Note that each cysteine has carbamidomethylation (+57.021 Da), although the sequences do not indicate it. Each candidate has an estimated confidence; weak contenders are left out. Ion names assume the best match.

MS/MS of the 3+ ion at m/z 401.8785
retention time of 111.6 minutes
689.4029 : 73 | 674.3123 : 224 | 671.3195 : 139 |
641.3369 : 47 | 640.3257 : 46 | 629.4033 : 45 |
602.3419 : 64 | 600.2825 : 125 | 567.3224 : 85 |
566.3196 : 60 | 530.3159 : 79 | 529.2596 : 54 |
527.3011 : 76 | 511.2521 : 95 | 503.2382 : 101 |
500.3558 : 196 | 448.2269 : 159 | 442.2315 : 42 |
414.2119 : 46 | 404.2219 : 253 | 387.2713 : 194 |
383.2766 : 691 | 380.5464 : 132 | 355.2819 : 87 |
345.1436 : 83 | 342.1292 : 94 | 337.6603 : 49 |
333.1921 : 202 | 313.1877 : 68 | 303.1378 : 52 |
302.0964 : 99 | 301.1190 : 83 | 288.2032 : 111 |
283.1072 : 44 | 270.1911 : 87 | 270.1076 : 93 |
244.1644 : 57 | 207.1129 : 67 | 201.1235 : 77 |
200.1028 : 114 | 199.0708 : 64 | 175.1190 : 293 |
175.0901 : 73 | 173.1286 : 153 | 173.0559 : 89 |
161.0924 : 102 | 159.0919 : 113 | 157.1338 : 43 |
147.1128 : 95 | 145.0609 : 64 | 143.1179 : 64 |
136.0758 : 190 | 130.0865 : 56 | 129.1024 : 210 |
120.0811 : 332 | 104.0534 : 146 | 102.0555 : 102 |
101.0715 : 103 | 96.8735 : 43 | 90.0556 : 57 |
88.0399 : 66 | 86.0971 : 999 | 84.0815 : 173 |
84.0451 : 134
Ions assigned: [(147.1128, "y1"), (333.1921, "y2"), (674.3123, "y5"), (337.6603, "y5^2"), (270.1911, "b2"), (383.2766, "b3"), (530.3159, "b4"), (529.2596, "b8^2"), (129.1024, "y1-18"), (130.0865, "y1-17"), (355.2819, "a3"), (380.5464, "prec-64^3"), (342.1292, "PED internal"), (84.0451, "imm(E-18)"), (84.0815, "imm(K-17)"), (86.0971, "imm(L/I)"), (88.0399, "imm(D)"), (102.0555, "imm(E)"), (104.0534, "imm(M)"), (159.0919, "imm(W)")]
Putative IDs:
#1 RLLM(+15.99)PEDWK, 99%
PTMs: oxidation on M4
Calculated monoisotopic mass: 1202.6118 Da
Bonds covered: 5 of 8
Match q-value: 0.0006
Observed mass: 1202.614 Da

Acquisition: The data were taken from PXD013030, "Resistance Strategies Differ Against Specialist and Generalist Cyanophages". Experimental condition: organism: Synechococcus; treatment: cyanophage infection. Protease for the digest: trypsin. Mass spectrometer Q Exactive, fragmentation HCD.